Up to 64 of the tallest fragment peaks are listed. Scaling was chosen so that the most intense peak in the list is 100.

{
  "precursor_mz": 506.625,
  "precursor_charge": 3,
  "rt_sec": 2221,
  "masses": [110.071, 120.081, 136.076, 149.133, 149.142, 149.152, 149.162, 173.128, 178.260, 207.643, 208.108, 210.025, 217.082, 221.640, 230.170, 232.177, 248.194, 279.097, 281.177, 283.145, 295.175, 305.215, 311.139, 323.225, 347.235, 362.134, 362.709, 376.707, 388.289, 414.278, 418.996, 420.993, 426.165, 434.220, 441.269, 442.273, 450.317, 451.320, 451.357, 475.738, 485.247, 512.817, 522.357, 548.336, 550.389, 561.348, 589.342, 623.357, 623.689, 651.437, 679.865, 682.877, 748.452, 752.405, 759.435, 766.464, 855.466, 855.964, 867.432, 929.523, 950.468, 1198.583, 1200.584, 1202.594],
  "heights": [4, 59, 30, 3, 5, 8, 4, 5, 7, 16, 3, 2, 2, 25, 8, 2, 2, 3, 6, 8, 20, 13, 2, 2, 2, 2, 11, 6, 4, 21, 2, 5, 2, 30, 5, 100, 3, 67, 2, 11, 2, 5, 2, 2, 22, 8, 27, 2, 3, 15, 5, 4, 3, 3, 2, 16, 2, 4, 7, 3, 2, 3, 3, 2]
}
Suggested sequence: [+304.2071]-HFYDTVK[+304.2071] - 99%
Mods: a TMTpro tag on the N-terminus and a TMTpro tag on K7; Molecular formula: C59[13C]14H110N12[15N]4O18; Monoisotopic mass: 1516.8535 Da; Share of listed intensity explained: 78%; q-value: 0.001; Protein match: Succinate dehydrogenase [ubiquinone] flavoprotein subunit, mitochondrial (Sdha, Q8K2B3); Protein's organism: Mus musculus; Observed mass: 1516.853 Da; Cleavage: one end was not made by the enzyme; Residues whose order the peaks leave open: none
Fragment annotation:
m/z 451.320: y1
m/z 550.389: y2
m/z 651.437: y3
m/z 766.464: y4
m/z 929.523: y5
m/z 442.273: b1
m/z 221.640: b1 2+
m/z 589.342: b2
m/z 295.175: b2 2+
m/z 752.405: b3
m/z 376.707: b3 2+
m/z 867.432: b4
m/z 434.220: b4 2+
m/z 748.452: y4-H2O
m/z 950.468: b5-H2O
m/z 475.738: b5-H2O 2+
m/z 414.278: a1
m/z 561.348: a2
m/z 759.435: precursor 2+
m/z 217.082: internal DT
m/z 279.097: internal YD
m/z 283.145: internal FY-CO
m/z 311.139: internal FY
m/z 426.165: internal FYD
m/z 110.071: imm(H)
m/z 120.081: imm(F)
m/z 136.076: imm(Y)
m/z 305.215: cleaved tag

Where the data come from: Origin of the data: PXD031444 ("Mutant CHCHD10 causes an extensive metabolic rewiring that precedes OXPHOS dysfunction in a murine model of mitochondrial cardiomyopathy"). Source species: Mus musculus. The sample was digested using trypsin. Mass spectrometer Orbitrap Fusion Lumos, fragmentation HCD.